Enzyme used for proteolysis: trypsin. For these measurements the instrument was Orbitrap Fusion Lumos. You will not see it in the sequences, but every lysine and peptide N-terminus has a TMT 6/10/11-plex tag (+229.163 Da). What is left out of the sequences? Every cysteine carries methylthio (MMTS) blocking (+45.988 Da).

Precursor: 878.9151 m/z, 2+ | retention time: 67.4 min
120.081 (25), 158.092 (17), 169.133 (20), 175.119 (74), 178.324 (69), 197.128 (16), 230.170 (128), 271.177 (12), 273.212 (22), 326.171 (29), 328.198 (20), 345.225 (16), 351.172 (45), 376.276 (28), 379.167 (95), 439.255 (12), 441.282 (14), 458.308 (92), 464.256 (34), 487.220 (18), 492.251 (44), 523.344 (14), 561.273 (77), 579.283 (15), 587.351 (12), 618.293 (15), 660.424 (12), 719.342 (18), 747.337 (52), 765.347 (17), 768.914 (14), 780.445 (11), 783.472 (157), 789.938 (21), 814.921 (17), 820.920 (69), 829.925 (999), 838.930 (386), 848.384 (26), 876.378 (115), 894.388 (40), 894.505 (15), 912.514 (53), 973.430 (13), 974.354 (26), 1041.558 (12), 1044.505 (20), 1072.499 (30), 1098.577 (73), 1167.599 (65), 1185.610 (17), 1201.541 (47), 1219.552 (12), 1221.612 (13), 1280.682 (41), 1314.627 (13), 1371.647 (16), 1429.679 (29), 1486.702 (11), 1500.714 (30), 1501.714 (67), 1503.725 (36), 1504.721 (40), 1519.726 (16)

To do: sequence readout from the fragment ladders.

Since the precursor at m/z 878.9151 has charge 2+, its neutral mass is 1755.816 Da.

y series, C-terminal residue first, counted from water plus a proton (19.018):
y1 175.119: +156.101 = R
y3 345.225: +170.106 = perhaps A + V, or G + L/I (order unknown)
y4 458.308: +113.083 = L/I
y5 587.351: +129.043 = E
y7 783.472: +196.121 = perhaps P + V (order unknown)
y8 912.514: +129.042 = E
y9 1041.558: +129.044 = E
y10 1098.577: +57.019 = G
Taking the last y ion from MH+ leaves 658.25 = a gap, left open

From the N-terminus, the b series, with one proton (1.007) as its origin:
b1 379.167: +378.160 = C(+45.99) with the terminal +229.16
b2 492.251: +113.084 = L/I
b? 974.354: +482.103 = a gap, left open

From b 492.251, y 1098.577 and the neutral mass: 167.00 = S(+79.97)

Sequence with mass gaps: CLS(ph)GEE{196.121}EL{170.106}R. L is written for L/I.

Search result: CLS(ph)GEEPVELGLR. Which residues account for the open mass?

Gap 196.121 -> PV (196.121)
Gap 170.106 -> GL (170.106)
Its calculated mass is 1755.814 Da, and the precursor gives 1755.816.

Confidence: confident, 99%
What each peak is:
158.092	y1-NH3
169.133	int(PV-CO)
175.119	y1
197.128	int(PV)
230.170	whole tag
271.177	y2-NH3
326.171	int(EPV)
328.198	y3-NH3
345.225	y3
351.172	a1
379.167	b1
439.255	int(PVEL)
441.282	y4-NH3
458.308	y4
464.256	a2
492.251	b2
561.273	b3-H3PO4
587.351	y5
618.293	b4-H3PO4
747.337	b5-H3PO4
783.472	y7
829.925	precursor-H3PO4 2+
876.378	b6-H3PO4
894.505	y8-H2O
912.514	y8
973.430	b7-H3PO4
974.354	b6
1041.558	y9
1072.499	b8-H3PO4
1098.577	y10
1167.599	y11-H3PO4
1201.541	b9-H3PO4
1280.682	y12-H3PO4
1314.627	b10-H3PO4
1371.647	b11-H3PO4